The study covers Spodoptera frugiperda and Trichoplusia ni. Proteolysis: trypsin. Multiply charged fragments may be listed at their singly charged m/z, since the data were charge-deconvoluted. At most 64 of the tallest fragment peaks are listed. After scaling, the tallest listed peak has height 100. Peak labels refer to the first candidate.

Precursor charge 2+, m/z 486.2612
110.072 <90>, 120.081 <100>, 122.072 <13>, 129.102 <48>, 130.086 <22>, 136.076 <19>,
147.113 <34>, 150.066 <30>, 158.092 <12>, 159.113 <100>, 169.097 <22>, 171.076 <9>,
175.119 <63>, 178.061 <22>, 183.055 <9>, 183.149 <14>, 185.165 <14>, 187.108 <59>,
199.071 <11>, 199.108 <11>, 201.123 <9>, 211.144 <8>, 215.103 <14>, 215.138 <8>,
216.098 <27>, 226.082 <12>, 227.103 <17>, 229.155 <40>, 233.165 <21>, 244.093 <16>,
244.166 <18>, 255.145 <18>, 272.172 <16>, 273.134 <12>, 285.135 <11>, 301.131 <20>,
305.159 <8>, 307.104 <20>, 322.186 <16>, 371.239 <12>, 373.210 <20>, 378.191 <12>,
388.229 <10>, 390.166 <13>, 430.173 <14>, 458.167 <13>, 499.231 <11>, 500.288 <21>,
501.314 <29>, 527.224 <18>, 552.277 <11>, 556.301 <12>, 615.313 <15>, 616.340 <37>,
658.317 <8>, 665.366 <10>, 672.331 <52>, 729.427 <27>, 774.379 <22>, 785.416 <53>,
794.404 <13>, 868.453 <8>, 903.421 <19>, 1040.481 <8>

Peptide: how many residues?
Length: 9 residues.

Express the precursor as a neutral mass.
M = (m/z − 1.00728) × 2 = 970.508 Da.

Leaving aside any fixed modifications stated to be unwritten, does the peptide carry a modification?
No reportable modification.

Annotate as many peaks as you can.
158.092 → y1-NH3
159.113 → a2
169.097 → b2-H2O
175.119 → y1
187.108 → b2
255.145 → y2-NH3
272.172 → y2
371.239 → y3
500.288 → y4
615.313 → y5
672.331 → y6
785.416 → y7

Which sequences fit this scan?
SVLGDEVPR - confident, 99%

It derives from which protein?
Integrator complex subunit 2 (LOC118272984, A0A9R0D9S4, Spodoptera frugiperda), residues 768 to 776; number of other genes with the same peptide: 1.

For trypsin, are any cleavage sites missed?
None were missed.

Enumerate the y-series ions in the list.
y1, y2, y3, y4, y5, y6 and y7.

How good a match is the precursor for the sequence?
Computed m/z 486.2615, giving -0.5 ppm error.